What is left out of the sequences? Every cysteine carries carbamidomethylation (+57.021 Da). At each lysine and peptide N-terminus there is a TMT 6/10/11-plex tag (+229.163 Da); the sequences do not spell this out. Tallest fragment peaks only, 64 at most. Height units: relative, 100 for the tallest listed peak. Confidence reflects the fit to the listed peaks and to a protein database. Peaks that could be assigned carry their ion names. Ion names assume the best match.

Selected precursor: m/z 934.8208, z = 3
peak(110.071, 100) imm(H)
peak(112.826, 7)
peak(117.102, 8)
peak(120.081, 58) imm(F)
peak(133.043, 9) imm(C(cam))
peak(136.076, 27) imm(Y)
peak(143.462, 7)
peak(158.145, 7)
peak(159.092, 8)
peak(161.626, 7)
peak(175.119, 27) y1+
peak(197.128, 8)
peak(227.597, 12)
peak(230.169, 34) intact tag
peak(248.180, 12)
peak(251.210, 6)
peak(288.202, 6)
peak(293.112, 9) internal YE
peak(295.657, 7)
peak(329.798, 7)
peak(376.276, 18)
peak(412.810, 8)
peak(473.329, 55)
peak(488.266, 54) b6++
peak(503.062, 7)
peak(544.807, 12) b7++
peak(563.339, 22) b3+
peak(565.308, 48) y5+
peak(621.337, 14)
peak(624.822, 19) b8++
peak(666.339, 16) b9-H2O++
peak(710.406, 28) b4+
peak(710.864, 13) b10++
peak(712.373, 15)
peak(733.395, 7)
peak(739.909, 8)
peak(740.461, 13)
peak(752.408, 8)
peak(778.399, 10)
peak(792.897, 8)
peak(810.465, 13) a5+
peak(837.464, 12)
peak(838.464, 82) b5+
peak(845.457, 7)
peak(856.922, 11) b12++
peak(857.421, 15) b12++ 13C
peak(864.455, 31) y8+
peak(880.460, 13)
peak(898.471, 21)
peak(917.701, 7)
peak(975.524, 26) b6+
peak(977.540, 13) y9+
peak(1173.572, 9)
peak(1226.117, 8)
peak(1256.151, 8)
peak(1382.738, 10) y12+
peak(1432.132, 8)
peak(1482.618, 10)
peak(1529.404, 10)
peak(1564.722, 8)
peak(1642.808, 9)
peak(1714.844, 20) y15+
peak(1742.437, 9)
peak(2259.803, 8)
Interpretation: YGLFQHICTAYELILADGSFVR
Chance of being right: 99%
Also possible: none close
Modified residues: only the fixed ones
Formula: C127[13C]4H197N30[15N]O35S
Calculated mass: 2801.4414 Da
Intensity explained: 62%
Backbone bonds with an ion: 12 of 21
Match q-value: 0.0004
Source protein: Delta(24)-sterol reductase (Dhcr24, Q8VCH6)
Protein positions: 180-201
Taxon: Mus musculus
Observed mass: 2801.441 Da
Residues the ladder does not order: Y1-L3, T9-A10, Y11-E12, L15-D17, G18-V21

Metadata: Biological source: Mus musculus. The protease here was trypsin. Instrument = Orbitrap Exploris 240; fragmentation = HCD.